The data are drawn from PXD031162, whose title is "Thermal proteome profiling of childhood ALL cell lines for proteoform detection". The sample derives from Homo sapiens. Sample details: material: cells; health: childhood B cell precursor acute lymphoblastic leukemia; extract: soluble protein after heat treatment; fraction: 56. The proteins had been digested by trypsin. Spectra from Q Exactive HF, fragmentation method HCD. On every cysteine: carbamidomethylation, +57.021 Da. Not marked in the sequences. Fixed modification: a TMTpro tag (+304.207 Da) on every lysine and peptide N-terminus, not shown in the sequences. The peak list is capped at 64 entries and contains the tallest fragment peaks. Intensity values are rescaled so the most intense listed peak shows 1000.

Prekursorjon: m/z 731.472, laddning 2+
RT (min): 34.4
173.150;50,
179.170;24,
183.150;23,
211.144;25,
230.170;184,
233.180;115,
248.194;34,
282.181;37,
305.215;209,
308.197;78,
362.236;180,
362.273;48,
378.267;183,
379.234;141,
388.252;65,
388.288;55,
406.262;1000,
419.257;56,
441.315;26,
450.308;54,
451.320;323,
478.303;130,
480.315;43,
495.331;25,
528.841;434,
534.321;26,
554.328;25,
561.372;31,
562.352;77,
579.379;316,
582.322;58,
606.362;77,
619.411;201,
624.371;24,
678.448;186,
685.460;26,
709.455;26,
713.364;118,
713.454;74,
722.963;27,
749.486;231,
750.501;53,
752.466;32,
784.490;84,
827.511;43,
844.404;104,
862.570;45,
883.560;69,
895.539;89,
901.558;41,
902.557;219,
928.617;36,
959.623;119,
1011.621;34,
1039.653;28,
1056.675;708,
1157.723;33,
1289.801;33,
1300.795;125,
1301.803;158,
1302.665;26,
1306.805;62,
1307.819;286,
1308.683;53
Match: TPPIAVQK
Chance of being right: 0.99
Competing matches: none
Modified residues: only the fixed ones; Calculated mass: 1460.9212 Da; Backbone bonds with an ion: 7 of 7; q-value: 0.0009; Protein's organism: Homo sapiens; Precursor neutral mass: 1460.929 Da
Ion assignments:
* 183.150 = internal PI-CO
* 211.144 = internal PI
* 282.181 = internal PIA
* 305.215 = cleaved tag
* 308.197 = internal PPI
* 378.267 = a1
* 379.234 = internal PPIA
* 406.262 = b1
* 451.320 = y1
* 478.303 = internal PPIAV
* 480.315 = y6^2
* 528.841 = y7^2
* 561.372 = y2-H2O
* 562.352 = y2-NH3
* 579.379 = y2
* 606.362 = internal PPIAVQ
* 678.448 = y3
* 685.460 = a4
* 713.454 = b4
* 722.963 = precursor-NH3^2
* 749.486 = y4
* 784.490 = b5
* 862.570 = y5
* 883.560 = b6
* 959.623 = y6
* 1011.621 = b7
* 1039.653 = y7-NH3
* 1056.675 = y7